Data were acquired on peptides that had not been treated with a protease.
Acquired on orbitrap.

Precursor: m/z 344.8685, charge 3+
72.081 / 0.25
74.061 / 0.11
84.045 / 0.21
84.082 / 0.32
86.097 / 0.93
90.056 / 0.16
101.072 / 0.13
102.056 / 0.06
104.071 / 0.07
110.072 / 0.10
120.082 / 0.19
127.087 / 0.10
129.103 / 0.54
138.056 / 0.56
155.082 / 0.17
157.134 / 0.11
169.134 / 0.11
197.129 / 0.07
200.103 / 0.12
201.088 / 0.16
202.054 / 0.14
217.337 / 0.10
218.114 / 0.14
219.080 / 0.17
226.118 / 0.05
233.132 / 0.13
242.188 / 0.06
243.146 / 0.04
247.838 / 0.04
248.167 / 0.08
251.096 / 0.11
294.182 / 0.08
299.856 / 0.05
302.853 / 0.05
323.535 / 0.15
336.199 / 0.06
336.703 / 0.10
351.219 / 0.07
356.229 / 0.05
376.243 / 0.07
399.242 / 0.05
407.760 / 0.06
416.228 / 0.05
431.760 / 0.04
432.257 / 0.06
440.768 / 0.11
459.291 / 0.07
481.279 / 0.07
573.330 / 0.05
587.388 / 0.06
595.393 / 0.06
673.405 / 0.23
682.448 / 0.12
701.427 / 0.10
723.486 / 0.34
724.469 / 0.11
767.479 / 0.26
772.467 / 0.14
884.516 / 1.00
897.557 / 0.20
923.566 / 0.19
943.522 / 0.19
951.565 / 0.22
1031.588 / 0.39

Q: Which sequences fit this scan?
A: AM(+15.99)INKLKQA 99%

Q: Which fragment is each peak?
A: Imm-Q-17 (84.045) | Imm-K-17 (84.082) | Imm-L/I (86.097) | y1 (90.056) | Imm-Q (101.072) | b2-64 (155.082) | y2-18 (200.103) | y2-17 (201.088) | y2 (218.114) | b2 (219.080) | prec-64^3 (323.535) | y6^2 (351.219) | internal-INK (356.229) | b7-18^2 (399.242) | y7^2 (407.760) | y4 (459.291) | y8^2 (481.279) | y5 (587.388) | y6 (701.427) | y8-64 (897.557)

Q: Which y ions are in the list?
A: y1, y2, y4, y5, y6, y7 and y8.

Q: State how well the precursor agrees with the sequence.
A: Calculated m/z: 344.8672; error: +3.8 ppm.

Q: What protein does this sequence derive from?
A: Cullin-2 (CUL2, Q13617), residues 456 to 464.

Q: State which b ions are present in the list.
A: b2.